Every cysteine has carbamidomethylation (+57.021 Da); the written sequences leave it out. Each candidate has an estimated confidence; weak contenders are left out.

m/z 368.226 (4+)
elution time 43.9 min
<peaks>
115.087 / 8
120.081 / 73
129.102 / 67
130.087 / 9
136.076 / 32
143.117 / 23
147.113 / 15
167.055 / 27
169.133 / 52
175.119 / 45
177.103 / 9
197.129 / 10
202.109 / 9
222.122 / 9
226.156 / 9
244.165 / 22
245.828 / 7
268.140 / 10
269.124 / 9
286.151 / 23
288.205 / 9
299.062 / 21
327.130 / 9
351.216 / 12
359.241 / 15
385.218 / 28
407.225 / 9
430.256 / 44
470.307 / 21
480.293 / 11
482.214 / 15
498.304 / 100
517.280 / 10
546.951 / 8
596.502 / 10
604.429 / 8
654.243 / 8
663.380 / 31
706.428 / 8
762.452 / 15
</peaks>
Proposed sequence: ERVLIPVKQYPK, very strong, 99%
Formula: C69H116N18O17; Bond coverage: 9 of 11; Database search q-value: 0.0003; Residues the ladder does not order: E1-R2, K8-Q9
Assigned peaks:
<peaks>
115.087 / 8 = ?
120.081 / 73 = ?
129.102 / 67 = y1-H2O
130.087 / 9 = y1-NH3
136.076 / 32 = imm(Y)
143.117 / 23 = ?
147.113 / 15 = y1
167.055 / 27 = ?
169.133 / 52 = internal-PV-CO
175.119 / 45 = ?
177.103 / 9 = ?
197.129 / 10 = internal-PV
202.109 / 9 = ?
222.122 / 9 = ?
226.156 / 9 = y2-H2O
244.165 / 22 = y2
245.828 / 7 = ?
268.140 / 10 = b2-H2O
269.124 / 9 = b2-NH3
286.151 / 23 = b2
288.205 / 9 = ?
299.062 / 21 = ?
327.130 / 9 = ?
351.216 / 12 = ?
359.241 / 15 = ?
385.218 / 28 = b3
407.225 / 9 = y3
430.256 / 44 = y7++
470.307 / 21 = a4
480.293 / 11 = b4-H2O
482.214 / 15 = ?
498.304 / 100 = b4
517.280 / 10 = ?
546.951 / 8 = ?
596.502 / 10 = ?
604.429 / 8 = ?
654.243 / 8 = ?
663.380 / 31 = y5
706.428 / 8 = ?
762.452 / 15 = y6
</peaks>

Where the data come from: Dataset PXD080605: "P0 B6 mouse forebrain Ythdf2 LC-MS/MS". The biological source of the sample is Mus musculus. The study identifies proteins that interact with the m6A reader Ythdf2 in newborn (P0) mouse forebrain, and asks how m6A loss changes these interactions. Forebrain lysates from Mettl14 Nestin-Cre conditional knockout and wild-type mice were immunoprecipitated with an anti-Ythdf2 antibody or with control IgG, and the bound proteins were analysed by LC-MS/MS. Sample conditions: strain: C57BL/6; material: forebrain; time: postnatal day 0; genotype: wild type; treatment: Ythdf2 antibody pull-down; extract: co-immunoprecipitation, in-gel digest. The digestion used trypsin. Acquired on Q Exactive Plus with HCD.